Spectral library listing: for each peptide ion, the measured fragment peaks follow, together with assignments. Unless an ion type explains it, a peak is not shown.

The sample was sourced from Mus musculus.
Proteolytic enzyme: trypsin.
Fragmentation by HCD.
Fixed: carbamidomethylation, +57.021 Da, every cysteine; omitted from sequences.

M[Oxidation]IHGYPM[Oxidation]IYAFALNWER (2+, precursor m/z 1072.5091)
175.1187 : 368 <y1+>
233.1327 : 108 <a2+>
334.1879 : 180 <b3-CH4SO+>
358.1472 : 221 <internal-HGY>
380.1784 : 123 <b3-H2O+>
391.2066 : 251 <b4-CH4SO+>
398.1855 : 348 <b3+>
455.2072 : 289 <b4+>
554.2695 : 257 <b5-CH4SO+>
590.2755 : 438 <a5+>
618.2683 : 608 <b5+>
788.3979 : 104 <y6+>
910.4479 : 225 <y15-CH4SO++>
935.4702 : 121 <y7+>
942.4527 : 355 <y15++>
1006.5054 : 180 <y8+>
1040.5094 : 750 <parent-CH4SO++>
1169.5710 : 229 <y9+>
1282.6451 : 123 <y10+>
1462.7449 : 999 <y12-CH4SO+>
1526.7423 : 655 <y12+>
1625.8093 : 153 <y13-CH4SO+>
1682.8213 : 279 <y14-CH4SO+>
1746.8350 : 205 <y14+>
Assignment confidence: very high

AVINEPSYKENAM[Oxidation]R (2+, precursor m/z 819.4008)
143.1176 : 356 <a2+>
171.1125 : 534 <b2+>
175.1183 : 281 <y1+>
284.1967 : 210 <b3+>
315.1290 : 94 <internal-ENA>
357.1773 : 319 <internal-INE>
398.2382 : 196 <b4+>
507.2325 : 94 <y4+>
524.2644 : 183 <y9-CH4SO++>
527.2849 : 259 <b5+>
556.2623 : 428 <y9++>
572.2824 : 94 <y5-CH4SO+>
611.7811 : 116 <y10-H2O++>
620.7856 : 129 <y10++>
636.2783 : 129 <y5+>
645.8066 : 122 <y11-CH4SO++>
677.8090 : 219 <y11++>
702.3486 : 267 <y12-CH4SO++>
734.3498 : 333 <y12++>
764.3709 : 96 <y6+>
787.4013 : 640 <parent-CH4SO++>
810.3955 : 115 <parent-H2O++>
810.8848 : 114 <parent-NH3++>
1047.5204 : 903 <y9-CH4SO+>
1111.5199 : 999 <y9+>
1176.5577 : 128 <y10-CH4SO+>
1240.5596 : 94 <y10+>
1290.6084 : 243 <y11-CH4SO+>
1354.6086 : 227 <y11+>
Assignment confidence: very high

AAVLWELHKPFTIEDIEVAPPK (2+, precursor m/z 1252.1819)
242.1487 : 95 <b3+>
244.1648 : 153 <y2+>
266.1602 : 115 <internal-HK>
323.2070 : 49 <y3-H2O+>
341.2173 : 999 <y3+>
355.2333 : 57 <b4+>
379.2434 : 37 <internal-LHK>
412.2544 : 185 <y4+>
511.3219 : 38 <y5+>
541.3146 : 43 <b5+>
670.3581 : 103 <b6+>
671.3509 : 34 <y12-NH3++>
753.4509 : 66 <y7+>
783.4414 : 79 <b7+>
875.9602 : 69 <b15++>
892.5040 : 56 <a8+>
920.4983 : 186 <b8+>
997.0238 : 102 <b17++>
1046.5483 : 42 <b18++>
1048.5923 : 468 <b9+>
1082.0790 : 43 <b19++>
1455.7712 : 415 <y13+>
1583.8623 : 101 <y14+>
1720.9236 : 93 <y15+>
1750.9205 : 66 <b15+>
1993.0458 : 43 <b17+>
2092.1128 : 83 <b18+>
Assignment confidence: very high